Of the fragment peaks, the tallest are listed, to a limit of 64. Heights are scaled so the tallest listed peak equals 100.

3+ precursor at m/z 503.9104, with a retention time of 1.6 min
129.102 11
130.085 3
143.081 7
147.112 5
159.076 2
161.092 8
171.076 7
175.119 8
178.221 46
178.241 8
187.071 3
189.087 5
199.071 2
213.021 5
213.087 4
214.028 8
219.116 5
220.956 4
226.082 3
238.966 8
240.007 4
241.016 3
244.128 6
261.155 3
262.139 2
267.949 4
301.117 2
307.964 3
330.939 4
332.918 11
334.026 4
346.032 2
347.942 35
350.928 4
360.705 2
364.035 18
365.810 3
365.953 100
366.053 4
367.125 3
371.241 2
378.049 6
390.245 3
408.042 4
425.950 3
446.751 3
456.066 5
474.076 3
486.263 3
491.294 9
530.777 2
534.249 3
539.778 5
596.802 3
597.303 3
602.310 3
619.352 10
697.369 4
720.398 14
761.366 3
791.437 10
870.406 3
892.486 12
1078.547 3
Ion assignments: 175.12 [y1+]; 390.25 [y3+]; 491.29 [y4+]; 619.35 [y5+]; 720.40 [y6+]; 360.71 [y6++]; 791.44 [y7+]; 892.49 [y8+]; 446.75 [y8++]; 1078.55 [y10+]; 539.78 [y10++]; 596.80 [y11++]; 189.09 [b2+]; 530.78 [y10-H2O++]; 171.08 [b2-H2O+]; 161.09 [a2+]; 301.12 [int ENG]; 597.30 [y11++ M+1]
First choice: STENGETATQTSKR
Reliability: secure, 99%
Modifications: none; Monoisotopic mass: 1508.7067 Da; Precursor error: +1.8 ppm; Cleavages seen: 10 of 13; Residues whose order the peaks leave open: S1-T2, G5-E6, S12-K13

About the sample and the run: The sample material stems from Arabidopsis thaliana. Co-immunoprecipitation of epitope-tagged ASF1 from young inflorescences; urea digestion with Lys-C and trypsin; C18 desalting; 140 min nano-LC gradient on an in-house ReproSil C18 column; Orbitrap Fusion/Lumos MS/MS. Recorded for this sample: strain: Col-0; method: IP-MS, 140 min gradient, Orbitrap. Cleavage enzyme: trypsin. Fragmentation | HCD.